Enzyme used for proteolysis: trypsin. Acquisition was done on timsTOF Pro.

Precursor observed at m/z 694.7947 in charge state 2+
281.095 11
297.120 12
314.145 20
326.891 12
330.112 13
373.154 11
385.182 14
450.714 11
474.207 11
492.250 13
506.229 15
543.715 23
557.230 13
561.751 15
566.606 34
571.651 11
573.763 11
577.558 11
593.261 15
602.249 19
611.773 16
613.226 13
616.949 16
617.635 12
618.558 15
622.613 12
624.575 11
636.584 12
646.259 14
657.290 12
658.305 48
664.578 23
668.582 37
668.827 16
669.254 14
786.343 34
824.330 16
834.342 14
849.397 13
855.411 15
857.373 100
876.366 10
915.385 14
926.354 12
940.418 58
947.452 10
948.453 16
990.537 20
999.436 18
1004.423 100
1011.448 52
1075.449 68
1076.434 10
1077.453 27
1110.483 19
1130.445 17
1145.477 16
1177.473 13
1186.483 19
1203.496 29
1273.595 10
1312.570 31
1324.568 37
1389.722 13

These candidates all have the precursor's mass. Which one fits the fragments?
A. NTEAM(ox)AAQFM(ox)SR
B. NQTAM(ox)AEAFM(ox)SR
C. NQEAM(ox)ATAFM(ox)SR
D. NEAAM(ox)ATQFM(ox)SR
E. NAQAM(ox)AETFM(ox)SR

Option: E; peptide: NAQAM(ox)AETFM(ox)SR. Count of matched b and y ions: 0 for A, 0 for B, 0 for C, 0 for D and 9 for E.

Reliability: 0.99
Explained peaks: 297.12 b(3)-NH3, 314.15 b(3), 385.18 b(4), 492.25 y(4)-CH4SO, 593.26 y(10)-H2O(2+), 602.25 y(10)(2+), 657.29 y(5), 786.34 y(6), 857.37 y(7), 940.42 y(8)-CH4SO, 1004.42 y(8), 1011.45 y(9)-CH4SO, 1075.45 y(9), 1186.48 y(10)-NH3, 1203.50 y(10)